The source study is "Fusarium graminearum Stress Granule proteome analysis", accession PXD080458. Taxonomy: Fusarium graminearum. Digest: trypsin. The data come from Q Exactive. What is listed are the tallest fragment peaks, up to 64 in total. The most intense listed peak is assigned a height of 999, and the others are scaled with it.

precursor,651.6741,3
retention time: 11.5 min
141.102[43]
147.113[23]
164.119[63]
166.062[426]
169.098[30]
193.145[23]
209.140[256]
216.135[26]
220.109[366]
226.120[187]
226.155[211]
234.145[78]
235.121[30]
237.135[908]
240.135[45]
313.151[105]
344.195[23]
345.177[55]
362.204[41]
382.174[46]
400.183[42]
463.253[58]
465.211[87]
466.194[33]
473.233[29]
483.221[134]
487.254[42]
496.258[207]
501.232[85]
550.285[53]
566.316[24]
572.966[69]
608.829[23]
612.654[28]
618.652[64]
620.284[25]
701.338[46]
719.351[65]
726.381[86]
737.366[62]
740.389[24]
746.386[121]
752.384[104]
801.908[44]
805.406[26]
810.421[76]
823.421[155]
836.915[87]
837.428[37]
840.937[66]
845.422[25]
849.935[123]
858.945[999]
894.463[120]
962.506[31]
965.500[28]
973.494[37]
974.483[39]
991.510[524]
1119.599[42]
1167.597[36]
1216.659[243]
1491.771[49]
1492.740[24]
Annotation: 147.113 is y(1) | 234.145 is y(2) | 362.204 is y(3) | 463.253 is y(4) | 550.285 is y(5) | 752.384 is y(7) | 823.421 is y(8) | 894.463 is y(9) | 991.510 is y(10) | 496.258 is y(10)(2+) | 1119.599 is y(11) | 1216.659 is y(12) | 608.829 is y(12)(2+) | 1491.771 is y(15) | 746.386 is y(15)(2+) | 810.421 is y(16)(2+) | 858.945 is y(17)(2+) | 572.966 is y(17)(3+) | 618.652 is y(18)(3+) | 237.135 is b(2) | 737.366 is b(7) | 962.506 is b(9) | 216.135 is y(2)-H2O | 344.195 is y(3)-H2O | 345.177 is y(3)-NH3 | 805.406 is y(8)-H2O | 973.494 is y(10)-H2O | 974.483 is y(10)-NH3 | 487.254 is y(10)-H2O(2+) | 801.908 is y(16)-NH3(2+) | 849.935 is y(17)-H2O(2+) | 719.351 is b(7)-H2O | 209.140 is a(2) | 141.102 is int. PA-CO | 169.098 is int. PA | 226.120 is int. PQ | 226.155 is int. PK | 235.121 is int. HP | 240.135 is int. PAA | 313.151 is int. PQS | 400.183 is int. PQSS | 501.232 is int. PQSST
ID: VHPQSSTPKPAATTSTQSK (confidence 0.99)
Error: +2.1 ppm
Backbone bonds with an ion: 15 of 18
Order not shown by the fragments: S5-T7